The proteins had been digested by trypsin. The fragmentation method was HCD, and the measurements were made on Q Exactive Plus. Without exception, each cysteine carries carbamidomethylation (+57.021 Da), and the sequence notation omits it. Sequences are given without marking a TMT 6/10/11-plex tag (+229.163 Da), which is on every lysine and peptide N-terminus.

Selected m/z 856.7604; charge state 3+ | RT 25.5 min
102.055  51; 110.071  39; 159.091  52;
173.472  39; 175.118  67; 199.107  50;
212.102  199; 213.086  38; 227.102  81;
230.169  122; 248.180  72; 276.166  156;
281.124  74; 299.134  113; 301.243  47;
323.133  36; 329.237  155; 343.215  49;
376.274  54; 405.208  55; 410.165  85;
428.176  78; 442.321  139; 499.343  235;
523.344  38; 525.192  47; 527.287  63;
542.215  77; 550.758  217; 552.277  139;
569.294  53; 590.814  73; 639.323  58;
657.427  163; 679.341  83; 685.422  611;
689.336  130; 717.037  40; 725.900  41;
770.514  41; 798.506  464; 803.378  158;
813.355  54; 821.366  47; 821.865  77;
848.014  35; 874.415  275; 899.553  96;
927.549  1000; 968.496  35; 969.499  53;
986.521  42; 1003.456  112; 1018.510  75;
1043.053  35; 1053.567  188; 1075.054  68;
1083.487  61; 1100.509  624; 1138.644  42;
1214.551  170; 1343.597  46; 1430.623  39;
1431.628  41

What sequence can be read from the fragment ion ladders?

With m/z 856.7604 and charge 3+, the precursor has a neutral mass of 2567.259 Da.

In the y series, reading runs from the C-terminus and begins at water plus a proton (19.018):
y1 175.118: +156.100 = R
y2 276.166: +101.048 = T
y3 405.208: +129.042 = E
y4 552.277: +147.069 = F
y5 689.336: +137.059 = H
y6 803.378: +114.042 = N
y7 874.415: +71.037 = A
y8 1003.456: +129.041 = E
y9 1100.509: +97.053 = P
y10 1214.551: +114.042 = N
y11 1343.597: +129.046 = E
y12 1430.623: +87.026 = S
What is left from the last y ion to MH+: 1137.64 = an unread stretch

The b series goes from the N-terminus, and its starting value is a proton (1.007):
b1 329.237: +328.230 = V with the terminal +229.16
b2 442.321: +113.084 = L/I
b3 499.343: +57.022 = G
b4 685.422: +186.079 = W
b5 798.506: +113.084 = L/I
b6 927.549: +129.043 = E
b8 1138.644: +211.095 = a gap that could be N + P

Together the steps give VLGWLE[211.095]SENPEANHFETR, with each open stretch written as its mass. Leu and Ile weigh the same, so both are written L.

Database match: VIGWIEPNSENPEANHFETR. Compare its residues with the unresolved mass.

211.095 = PN (calculated 211.096)
The peptide's calculated mass is 2567.261 Da.

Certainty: very strong, 99%
Peak labels: 102.055 imm(E); 110.071 imm(H); 159.091 imm(W); 175.118 y1; 199.107 internal EP-CO; 212.102 internal PN; 227.102 internal EP; 230.169 whole tag; 276.166 y2; 281.124 internal PNS-H2O; 299.134 internal PNS; 301.243 a1; 329.237 b1; 405.208 y3; 428.176 internal EPNS; 442.321 b2; 499.343 b3; 550.758 y9++; 552.277 y4; 657.427 a4; 685.422 b4; 689.336 y5; 770.514 a5; 798.506 b5; 803.378 y6; 821.366 y14++; 821.865 y14++ isotope; 874.415 y7; 899.553 a6; 927.549 b6; 1003.456 y8; 1083.487 y9-NH3; 1100.509 y9; 1138.644 b8; 1214.551 y10; 1343.597 y11; 1430.623 y12; 1431.628 y12 isotope